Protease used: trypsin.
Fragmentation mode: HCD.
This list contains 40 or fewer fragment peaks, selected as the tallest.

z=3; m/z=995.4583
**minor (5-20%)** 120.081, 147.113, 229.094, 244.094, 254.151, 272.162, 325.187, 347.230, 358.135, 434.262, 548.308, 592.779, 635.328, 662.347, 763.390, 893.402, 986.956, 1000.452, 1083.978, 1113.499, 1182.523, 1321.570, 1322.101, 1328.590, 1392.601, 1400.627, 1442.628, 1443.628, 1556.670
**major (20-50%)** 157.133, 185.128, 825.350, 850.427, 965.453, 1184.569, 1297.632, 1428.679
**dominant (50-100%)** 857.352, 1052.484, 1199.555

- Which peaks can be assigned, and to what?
  y10 1052.484; y11 1199.555; y8 850.427; y9 965.453; b2 185.128; a2 157.133; b14 1428.679; b12 1184.569; b13 1297.632; y7 763.390; b3 272.162; b17++ 893.402; y12 1328.590; int NNE 358.135; y6 662.347; y26++ 1400.627; b4-H2O 325.187; b3-H2O 254.151; y3 347.230; y11-NH3 1182.523; int NE 244.094; int NN 229.094; y4 434.262; y14 1556.670; imm(F) 120.081; y1 147.113; b12++ 592.779; y5 548.308; y13 iso1 1443.628; y24++ 1321.570; y13 1442.628; y19++ 1083.978

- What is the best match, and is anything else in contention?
  LASASSSLTHNDLMNNEFSDSTNNSSLK (very high, 99%)

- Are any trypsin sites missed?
  None were missed.